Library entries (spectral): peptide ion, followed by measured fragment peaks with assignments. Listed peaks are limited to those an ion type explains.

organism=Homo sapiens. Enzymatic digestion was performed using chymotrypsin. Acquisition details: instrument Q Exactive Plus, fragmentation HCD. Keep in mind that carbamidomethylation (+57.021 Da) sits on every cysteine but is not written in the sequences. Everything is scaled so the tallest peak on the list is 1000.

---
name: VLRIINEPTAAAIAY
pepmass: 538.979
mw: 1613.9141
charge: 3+
peak_mz: [102.056, 136.076, 182.081, 253.118, 412.216, 509.805, 518.809, 545.322, 554.326, 580.840, 581.339, 589.844, 709.472, 838.514, 1249.733]
h: [89, 692, 1000, 405, 108, 269, 98, 303, 134, 81, 122, 128, 85, 267, 216]
ann: ["immonium E", "immonium Y", "y1", "y2", "internal-PTAAA", "b9-18^2", "b9^2", "b10-18^2", "b10^2", "b11-18^2", "b11-17^2", "b11^2", "b6", "b7", "b12"]
ID confidence: secure, 99%

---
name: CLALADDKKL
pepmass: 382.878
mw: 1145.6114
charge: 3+
peak_mz: [132.102, 133.043, 157.133, 185.128, 186.135, 244.128, 246.126, 252.162, 260.196, 274.121, 345.158, 345.195, 388.291, 401.735, 437.255, 503.318, 618.345, 689.380, 802.464]
h: [108, 343, 858, 467, 127, 158, 1000, 296, 198, 240, 429, 150, 144, 218, 146, 120, 212, 486, 76]
ann: ["y1", "a1", "internal-LA-28", "internal-LA", "y3-17^2", "internal-DK", "a2", "y4^2", "y2", "b2", "b3", "y6^2", "y3", "y7^2", "y8^2", "y4", "y5", "y6", "y7"]
ID confidence: secure, 99%

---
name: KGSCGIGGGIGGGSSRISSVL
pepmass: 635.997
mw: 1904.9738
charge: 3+
peak_mz: [132.102, 159.112, 187.107, 231.170, 603.291, 694.839, 761.454, 774.354, 794.894, 829.406, 838.410, 859.441, 878.941, 887.438, 905.503, 962.526, 1019.546]
h: [783, 136, 139, 177, 164, 206, 113, 1000, 161, 548, 552, 146, 148, 392, 163, 229, 608]
ann: ["y1", "internal-SV-28", "internal-SV", "y2", "b6", "b16^2", "y7", "b9", "b18^2", "b19-18^2", "b19^2", "a10", "b20-18^2", "b10", "y9", "y10", "y11"]
ID confidence: secure, 99%